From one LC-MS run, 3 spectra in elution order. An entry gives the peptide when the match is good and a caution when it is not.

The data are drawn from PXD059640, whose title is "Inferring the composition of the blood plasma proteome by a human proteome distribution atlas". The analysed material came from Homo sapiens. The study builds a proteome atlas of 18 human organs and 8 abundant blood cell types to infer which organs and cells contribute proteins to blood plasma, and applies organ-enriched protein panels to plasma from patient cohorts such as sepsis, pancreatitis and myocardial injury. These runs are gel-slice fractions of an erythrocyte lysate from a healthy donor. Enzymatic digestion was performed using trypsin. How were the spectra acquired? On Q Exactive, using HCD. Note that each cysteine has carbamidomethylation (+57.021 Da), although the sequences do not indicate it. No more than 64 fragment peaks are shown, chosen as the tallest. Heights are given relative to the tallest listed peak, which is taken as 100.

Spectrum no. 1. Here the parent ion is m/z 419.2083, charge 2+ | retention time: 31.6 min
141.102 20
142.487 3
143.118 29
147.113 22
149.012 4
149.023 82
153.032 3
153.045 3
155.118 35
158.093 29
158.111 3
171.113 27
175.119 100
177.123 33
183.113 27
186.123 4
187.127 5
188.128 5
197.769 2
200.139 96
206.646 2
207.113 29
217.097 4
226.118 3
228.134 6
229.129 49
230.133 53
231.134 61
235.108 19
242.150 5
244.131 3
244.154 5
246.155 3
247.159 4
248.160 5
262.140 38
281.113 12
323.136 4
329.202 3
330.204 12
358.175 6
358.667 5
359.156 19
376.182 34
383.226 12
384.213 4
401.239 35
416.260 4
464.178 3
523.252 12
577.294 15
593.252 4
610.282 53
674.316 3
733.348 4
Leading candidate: NISFNDK, probability 85% / other, probability 15%
Precursor mass error: -0.9 ppm; Matched intensity: 28%; Bonds covered: 5 of 6; Measured neutral mass: 836.402 Da
Fragment annotation:
147.113,y1
262.140,y2
376.182,y3
523.252,y4
610.282,y5
228.134,b2
244.131,y2-H2O
358.175,y3-H2O
359.156,y3-NH3
593.252,y5-NH3
200.139,a2
464.178,internal SFND

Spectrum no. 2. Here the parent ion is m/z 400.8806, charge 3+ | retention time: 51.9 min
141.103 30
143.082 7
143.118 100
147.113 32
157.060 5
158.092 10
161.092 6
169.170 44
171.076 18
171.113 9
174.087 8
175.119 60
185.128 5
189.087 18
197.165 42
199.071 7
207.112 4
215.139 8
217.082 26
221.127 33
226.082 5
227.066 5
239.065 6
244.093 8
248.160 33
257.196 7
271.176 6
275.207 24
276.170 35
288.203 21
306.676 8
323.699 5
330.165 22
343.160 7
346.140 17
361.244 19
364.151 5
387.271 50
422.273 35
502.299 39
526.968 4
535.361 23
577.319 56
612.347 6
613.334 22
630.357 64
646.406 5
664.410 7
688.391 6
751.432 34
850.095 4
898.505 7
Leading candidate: NSTFSEIFKK, probability 98%
Precursor mass error: +1.1 ppm; Matched intensity: 17%; Bonds covered: 7 of 9; Measured neutral mass: 1199.620 Da
Fragment annotation:
147.113,y1
275.207,y2
422.273,y3
535.361,y4
664.410,y5
751.432,y6
898.505,y7
257.196,y2-H2O
323.699,y5-H2O++
174.087,a2

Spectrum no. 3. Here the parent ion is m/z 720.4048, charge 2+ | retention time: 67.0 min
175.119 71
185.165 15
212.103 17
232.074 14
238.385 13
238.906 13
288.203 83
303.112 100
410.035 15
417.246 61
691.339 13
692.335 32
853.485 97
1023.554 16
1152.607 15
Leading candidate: RRINGLSPEEIR, probability 45% / other, probability 55%
Measured neutral mass: 1438.795 Da
Fragment annotation:
175.119,y1
288.203,y2
417.246,y3
1152.607,b10